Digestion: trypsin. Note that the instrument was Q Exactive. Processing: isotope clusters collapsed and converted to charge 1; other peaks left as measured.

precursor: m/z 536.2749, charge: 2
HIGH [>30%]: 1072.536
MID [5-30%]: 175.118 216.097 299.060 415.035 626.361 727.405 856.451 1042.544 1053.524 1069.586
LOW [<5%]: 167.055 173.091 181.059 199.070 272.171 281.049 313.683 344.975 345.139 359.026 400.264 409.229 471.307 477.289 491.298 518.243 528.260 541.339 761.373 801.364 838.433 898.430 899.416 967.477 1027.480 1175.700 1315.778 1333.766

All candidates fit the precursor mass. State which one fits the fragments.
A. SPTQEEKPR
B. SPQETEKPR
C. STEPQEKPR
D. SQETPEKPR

It is D, SQETPEKPR.

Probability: 99%
Explained peaks:
175.118 → y1
199.070 → b2-NH3
216.097 → b2
272.171 → y2
313.683 → y5(2+)
345.139 → b3
400.264 → y3
626.361 → y5
727.405 → y6
838.433 → y7-H2O
856.451 → y7
967.477 → y8-NH3